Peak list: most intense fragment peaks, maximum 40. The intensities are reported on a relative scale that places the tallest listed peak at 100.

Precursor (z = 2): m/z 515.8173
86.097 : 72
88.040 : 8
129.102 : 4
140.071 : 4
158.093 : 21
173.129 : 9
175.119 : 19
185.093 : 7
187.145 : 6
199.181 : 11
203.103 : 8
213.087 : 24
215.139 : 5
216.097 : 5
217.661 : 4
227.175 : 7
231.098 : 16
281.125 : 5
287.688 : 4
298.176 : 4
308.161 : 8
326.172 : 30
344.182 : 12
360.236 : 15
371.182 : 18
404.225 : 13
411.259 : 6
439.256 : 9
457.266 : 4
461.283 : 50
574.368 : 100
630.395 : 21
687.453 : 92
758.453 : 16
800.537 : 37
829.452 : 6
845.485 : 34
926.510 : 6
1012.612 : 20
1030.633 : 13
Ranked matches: {"ETIIITGKR": "99%"}
Formula: C45H83N13O14; Calculated monoisotopic mass: 1029.6182 Da; Matched intensity: 74%; Bond coverage: 6 of 8; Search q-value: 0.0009; Protein match: Vigilin (HDLBP, Q00341); Protein's organism: Homo sapiens; Precursor neutral mass: 1029.620 Da; Order not shown by the fragments: E1-T2, G7-K8
Fragment ions:
86.097 : 72 [L/I immonium]
88.040 : 8 [unknown]
129.102 : 4 [unknown]
140.071 : 4 [unknown]
158.093 : 21 [y1-NH3]
173.129 : 9 [unknown]
175.119 : 19 [y1]
185.093 : 7 [unknown]
187.145 : 6 [int. TI-CO]
199.181 : 11 [int. II-CO]
203.103 : 8 [a2]
213.087 : 24 [b2-H2O]
215.139 : 5 [int. TI]
216.097 : 5 [unknown]
217.661 : 4 [unknown]
227.175 : 7 [int. II]
231.098 : 16 [b2]
281.125 : 5 [unknown]
287.688 : 4 [y5²⁺]
298.176 : 4 [unknown]
308.161 : 8 [unknown]
326.172 : 30 [b3-H2O]
344.182 : 12 [b3]
360.236 : 15 [y3]
371.182 : 18 [unknown]
404.225 : 13 [unknown]
411.259 : 6 [unknown]
439.256 : 9 [b4-H2O]
457.266 : 4 [b4]
461.283 : 50 [y4]
574.368 : 100 [y5]
630.395 : 21 [unknown]
687.453 : 92 [y6]
758.453 : 16 [unknown]
800.537 : 37 [y7]
829.452 : 6 [unknown]
845.485 : 34 [unknown]
926.510 : 6 [unknown]
1012.612 : 20 [unknown]
1030.633 : 13 [parent]
Probable second peptide in the scan: NASQLITQR (2+, m/z 515.79): 404.225: y3 | 630.395: y5 | 758.453: y6 | 845.485: y7

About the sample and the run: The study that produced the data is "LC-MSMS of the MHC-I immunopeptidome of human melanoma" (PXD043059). Biological source: Homo sapiens. Enzyme: none (no digestion step). MS used: orbitrap.